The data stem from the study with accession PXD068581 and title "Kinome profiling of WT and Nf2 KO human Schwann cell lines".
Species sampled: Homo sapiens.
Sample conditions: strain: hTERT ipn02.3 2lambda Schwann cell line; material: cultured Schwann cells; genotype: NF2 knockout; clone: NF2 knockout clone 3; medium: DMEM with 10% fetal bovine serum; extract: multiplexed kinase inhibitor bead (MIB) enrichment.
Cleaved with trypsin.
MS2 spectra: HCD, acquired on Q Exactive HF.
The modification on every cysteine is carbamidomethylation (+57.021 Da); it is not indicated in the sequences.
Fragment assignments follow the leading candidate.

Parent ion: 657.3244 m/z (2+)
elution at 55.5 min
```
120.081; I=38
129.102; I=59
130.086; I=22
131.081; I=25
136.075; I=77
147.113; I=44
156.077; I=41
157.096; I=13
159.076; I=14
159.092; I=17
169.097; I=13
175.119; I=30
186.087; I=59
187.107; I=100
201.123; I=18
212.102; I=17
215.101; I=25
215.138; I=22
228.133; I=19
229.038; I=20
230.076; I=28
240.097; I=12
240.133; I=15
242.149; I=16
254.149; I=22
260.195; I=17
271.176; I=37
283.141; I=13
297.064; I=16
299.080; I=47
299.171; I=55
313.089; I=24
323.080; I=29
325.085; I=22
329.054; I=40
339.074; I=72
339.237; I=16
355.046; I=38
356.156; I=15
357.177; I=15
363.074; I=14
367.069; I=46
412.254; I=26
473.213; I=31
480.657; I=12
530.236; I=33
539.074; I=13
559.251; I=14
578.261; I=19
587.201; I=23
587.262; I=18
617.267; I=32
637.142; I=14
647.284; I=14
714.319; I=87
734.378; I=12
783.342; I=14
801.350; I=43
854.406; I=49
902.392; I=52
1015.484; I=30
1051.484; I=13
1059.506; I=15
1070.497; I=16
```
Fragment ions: y1 156.077, y4 473.213, y5 530.236, y6 617.267, y7 714.319, y8 801.350, y9 902.392, y10 1015.484, b3 186.087, b4 299.171, b5 412.254, y8-H2O 783.342, a4 271.176, internal GPG 212.102, internal GAL 242.149, internal PSGPGY 559.251, immonium Y 136.075
Leading candidate: GGALLTSPSGPGYH [high]
Formula: C58H88N16O19; Mass error: -5.3 ppm; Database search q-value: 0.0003; From protein: Erlin-1 (ERLIN1, O75477); Organism: Homo sapiens; Observed mass: 1312.634 Da; Specificity: one end was not made by the enzyme